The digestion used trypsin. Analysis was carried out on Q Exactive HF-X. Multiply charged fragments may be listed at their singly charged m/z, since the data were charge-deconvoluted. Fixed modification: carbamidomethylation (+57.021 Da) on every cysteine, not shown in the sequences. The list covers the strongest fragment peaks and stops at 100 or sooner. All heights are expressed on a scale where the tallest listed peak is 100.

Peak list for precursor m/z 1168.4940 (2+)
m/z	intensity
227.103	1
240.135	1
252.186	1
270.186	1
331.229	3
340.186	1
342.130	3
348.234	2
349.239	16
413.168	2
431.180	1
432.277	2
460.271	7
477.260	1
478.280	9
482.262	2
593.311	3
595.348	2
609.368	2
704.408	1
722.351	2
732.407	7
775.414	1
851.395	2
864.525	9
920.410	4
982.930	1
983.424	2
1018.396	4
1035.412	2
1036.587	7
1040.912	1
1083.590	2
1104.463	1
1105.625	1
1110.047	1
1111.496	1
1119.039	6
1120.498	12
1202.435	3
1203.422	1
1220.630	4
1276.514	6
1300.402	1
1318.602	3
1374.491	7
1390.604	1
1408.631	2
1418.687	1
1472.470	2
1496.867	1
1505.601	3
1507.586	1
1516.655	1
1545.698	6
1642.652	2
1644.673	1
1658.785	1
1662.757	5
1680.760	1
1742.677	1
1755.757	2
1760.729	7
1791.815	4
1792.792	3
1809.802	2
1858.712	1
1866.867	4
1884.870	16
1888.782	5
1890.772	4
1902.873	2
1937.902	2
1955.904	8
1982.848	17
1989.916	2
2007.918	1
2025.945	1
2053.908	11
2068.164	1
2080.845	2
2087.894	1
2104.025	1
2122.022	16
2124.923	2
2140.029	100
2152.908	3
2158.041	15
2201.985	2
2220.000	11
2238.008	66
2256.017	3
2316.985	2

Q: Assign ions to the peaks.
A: 240.14 internal-AAP | 252.19 y2 | 331.23 y3-H2O | 340.19 internal-PEL | 342.13 internal-DEP | 349.24 y3 | 460.27 y4-H2O | 478.28 y4 | 482.26 b5 | 593.31 y5 | 595.35 b6 | 609.37 internal-PELHK[Label:2H(4)] | 704.41 a7 | 722.35 y6 | 732.41 b7 | 851.40 y7 | 864.53 b8 | 920.41 y8-H3PO4 | 1018.40 y8 | 1040.91 y17++ | 1202.44 y10-H3PO4 | 1220.63 b12-H3PO4 | 1318.60 b12 | 1374.49 y12-H3PO4 | 1472.47 y12 | 1516.66 b14-H3PO4 | 1760.73 b16-H3PO4 | 1858.71 b16 | 1982.85 y17-H3PO4 | 2080.85 y17 | 2087.89 b19-H3PO4 | 2124.92 y19-H3PO4

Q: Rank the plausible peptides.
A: IAAPELHK[Label:2H(4)]GDS[Phospho]DS[Phospho]EEDEPTK[Label:2H(4)] (confidence 99%)

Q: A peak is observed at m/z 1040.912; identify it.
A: m/z 1040.912, ion y17++, the last 17 residues (PELHKGDSDSEEDEPTK), charge 2+.

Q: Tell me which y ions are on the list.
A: y2, y3, y4, y5, y6, y7, y8, y12 and y17.